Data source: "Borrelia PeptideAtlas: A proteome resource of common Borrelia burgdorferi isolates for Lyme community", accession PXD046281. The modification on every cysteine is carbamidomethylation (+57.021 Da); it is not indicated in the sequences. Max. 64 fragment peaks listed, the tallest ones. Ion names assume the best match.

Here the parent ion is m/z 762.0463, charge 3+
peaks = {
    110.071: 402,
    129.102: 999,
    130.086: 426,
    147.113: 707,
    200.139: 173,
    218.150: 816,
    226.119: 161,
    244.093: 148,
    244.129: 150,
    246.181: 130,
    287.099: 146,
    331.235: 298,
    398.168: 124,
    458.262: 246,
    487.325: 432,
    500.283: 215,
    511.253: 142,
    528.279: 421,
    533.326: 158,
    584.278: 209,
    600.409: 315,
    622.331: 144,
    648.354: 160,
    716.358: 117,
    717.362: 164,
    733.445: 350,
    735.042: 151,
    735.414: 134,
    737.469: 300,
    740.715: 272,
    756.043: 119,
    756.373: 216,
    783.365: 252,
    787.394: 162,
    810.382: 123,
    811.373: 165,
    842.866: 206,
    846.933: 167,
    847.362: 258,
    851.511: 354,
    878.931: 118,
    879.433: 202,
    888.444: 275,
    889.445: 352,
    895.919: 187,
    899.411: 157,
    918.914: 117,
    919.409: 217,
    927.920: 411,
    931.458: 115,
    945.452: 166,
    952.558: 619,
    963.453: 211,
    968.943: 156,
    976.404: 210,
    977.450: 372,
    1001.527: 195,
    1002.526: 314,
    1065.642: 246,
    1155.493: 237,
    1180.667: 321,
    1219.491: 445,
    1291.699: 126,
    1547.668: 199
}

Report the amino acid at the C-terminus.
Lysine, written K.

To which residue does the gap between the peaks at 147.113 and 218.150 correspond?
A gap of 71.037 fits alanine (A), residue mass 71.037.

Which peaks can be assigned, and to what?
147.11 is y1 +K, 218.15 is y2 +A, 331.24 is y3 +I, 487.33 is y5 +GV, 600.41 is y6 +L, 737.47 is y7 +H, 851.51 is y8 +N, 952.56 is y9 +T, 1065.64 is y10 +L, 533.33 is y10++, 1180.67 is y11 +D, 878.93 is y16++, 244.13 is b2 +KD, 528.28 is b5 +NGI, 847.36 is b8 +GM(ox)D, 976.40 is b9 +E, 1219.49 is b11 +QD, 1547.67 is b14 +LTN, 842.87 is b15++ +H, 899.41 is b16++ +L, 927.92 is b17++ +G, 977.45 is b18++ +V, 129.10 is y1-H2O, 130.09 is y1-NH3, 200.14 is y2-H2O, 1291.70 is y12-NH3, 846.93 is y16-CH4SO++, 226.12 is b2-H2O, 398.17 is b4-NH3, 511.25 is b5-NH3, 783.37 is b8-CH4SO, 1155.49 is b11-CH4SO, 918.91 is b17-H2O++, 919.41 is b17-NH3++, 968.94 is b18-NH3++, 500.28 is a5, 740.72 is prec-CH4SO+++, 756.04 is prec-H2O+++, 756.37 is prec-NH3+++, 244.09 is int(QD), 287.10 is int(DNG), 110.07 is imm H, 879.43 is y16++ isotope

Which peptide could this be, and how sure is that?
1. KDNGIGM(ox)DEQDLTNHLGVIAK [confident]

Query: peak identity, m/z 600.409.
m/z 600.409 is assigned as y6, that is, the last 6 residues (LGVIAK), charge 1+.

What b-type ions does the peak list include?
b2, b5, b8, b9, b11, b14, b15, b16, b17 and b18.